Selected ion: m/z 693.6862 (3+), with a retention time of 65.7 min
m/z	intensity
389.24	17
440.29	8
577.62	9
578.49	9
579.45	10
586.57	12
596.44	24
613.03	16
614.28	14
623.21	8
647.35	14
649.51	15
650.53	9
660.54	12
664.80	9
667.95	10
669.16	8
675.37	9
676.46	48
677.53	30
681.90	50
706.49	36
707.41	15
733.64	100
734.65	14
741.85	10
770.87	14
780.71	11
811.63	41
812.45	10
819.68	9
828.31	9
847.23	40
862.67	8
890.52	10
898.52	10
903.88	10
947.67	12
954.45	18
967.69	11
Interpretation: ATTIAGVIADEM[Oxidation]AIGM[Oxidation]INQK
Match probability: 99%
PTMs: oxidation on M12 and oxidation on M16
Mass error: -1.0 ppm
Bond coverage: 8 of 19
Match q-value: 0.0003
Protein match: UPF0210 protein SAMN02745229_00422 (SAMN02745229_00422, A0A1M5SWC4)
Species: Butyrivibrio fibrisolvens
Residues the ladder does not order: A1-T3, G6-V7, I8-M12, A13-I14, M16-I17, N18-K20
Interpreted peaks:
389.24	17	y3
440.29	8	b5-H2O
577.62	9	?
578.49	9	?
579.45	10	?
586.57	12	?
596.44	24	b7-H2O
613.03	16	?
614.28	14	?
623.21	8	?
647.35	14	?
649.51	15	y5
650.53	9	y5 M+1
660.54	12	?
664.80	9	?
667.95	10	?
669.16	8	?
675.37	9	?
676.46	48	?
677.53	30	?
681.90	50	?
706.49	36	y6
707.41	15	y6 M+1
733.64	100	y13^2
734.65	14	?
741.85	10	?
770.87	14	?
780.71	11	?
811.63	41	y15^2
812.45	10	?
819.68	9	?
828.31	9	?
847.23	40	y16^2
862.67	8	?
890.52	10	y8
898.52	10	?
903.88	10	y17^2
947.67	12	?
954.45	18	?
967.69	11	?

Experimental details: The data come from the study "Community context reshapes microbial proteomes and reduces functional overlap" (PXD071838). Digestion protease: trypsin. These are CID spectra. Low-resolution MS/MS; allow 0.5 m/z on fragment masses.